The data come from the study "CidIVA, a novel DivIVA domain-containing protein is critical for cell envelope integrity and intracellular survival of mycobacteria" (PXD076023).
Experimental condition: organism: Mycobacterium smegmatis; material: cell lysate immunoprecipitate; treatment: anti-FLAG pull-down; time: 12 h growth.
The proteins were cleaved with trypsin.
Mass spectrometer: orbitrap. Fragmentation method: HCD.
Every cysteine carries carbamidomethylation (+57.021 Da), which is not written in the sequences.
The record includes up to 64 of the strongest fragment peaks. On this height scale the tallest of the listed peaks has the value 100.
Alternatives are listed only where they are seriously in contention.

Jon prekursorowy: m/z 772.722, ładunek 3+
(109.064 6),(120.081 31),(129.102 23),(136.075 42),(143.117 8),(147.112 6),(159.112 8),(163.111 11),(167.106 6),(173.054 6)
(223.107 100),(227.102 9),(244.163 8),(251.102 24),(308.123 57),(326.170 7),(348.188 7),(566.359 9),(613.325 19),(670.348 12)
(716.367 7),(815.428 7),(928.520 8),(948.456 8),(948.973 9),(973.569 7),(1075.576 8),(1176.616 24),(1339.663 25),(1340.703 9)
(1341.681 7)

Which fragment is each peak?
147.112 [y1] | 348.188 [y3] | 716.367 [y6] | 815.428 [y7] | 928.520 [y8] | 1075.576 [y9] | 1176.616 [y10] | 670.348 [y11++] | 251.102 [b2] | 308.123 [b3] | 129.102 [y1-H2O] | 223.107 [a2] | 120.081 [Imm-F] | 136.075 [Imm-Y]

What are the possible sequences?
1) SYGLLDDNVYTFLVRPDSNK (0.99)

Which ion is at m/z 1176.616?
m/z 1176.616 is y10: the last 10 residues (TFLVRPDSNK), charge 1+.